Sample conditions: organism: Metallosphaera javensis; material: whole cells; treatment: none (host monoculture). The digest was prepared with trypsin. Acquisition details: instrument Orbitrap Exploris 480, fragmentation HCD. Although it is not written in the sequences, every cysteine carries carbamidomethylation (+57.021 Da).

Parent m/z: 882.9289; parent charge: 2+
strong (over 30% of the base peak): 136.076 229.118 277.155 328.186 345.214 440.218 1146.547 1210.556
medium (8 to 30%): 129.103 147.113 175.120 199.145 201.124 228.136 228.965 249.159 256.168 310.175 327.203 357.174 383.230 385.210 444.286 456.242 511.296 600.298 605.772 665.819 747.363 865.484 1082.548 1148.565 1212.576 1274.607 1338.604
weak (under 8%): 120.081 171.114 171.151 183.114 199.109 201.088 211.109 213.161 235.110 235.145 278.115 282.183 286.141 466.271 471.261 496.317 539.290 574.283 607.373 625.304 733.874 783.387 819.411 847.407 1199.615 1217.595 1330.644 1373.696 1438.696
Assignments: {"y1": 175.120, "y10": 1210.556, "y10++": 605.772, "y12": 1338.604, "b2": 229.118, "b3": 328.186, "y10-CH4SO": 1146.547, "y12-CH4SO": 1274.607, "b2-H2O": 211.109, "b3-H2O": 310.175, "b5-H2O": 466.271, "a2": 201.124, "int VGA": 228.136, "int VVG": 256.168, "int VVGA": 327.203}
Call: EVVVGAPTTLM[Oxidation]EAEM[Oxidation]R
How sure: 90%
Not ruled out: nothing close
Calculated mass: 1763.8434 Da; Mass error: -0.1 ppm; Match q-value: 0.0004; Observed mass: 1763.843 Da; Stretches of unproven order: E1-V2, G5-A6, P7-M15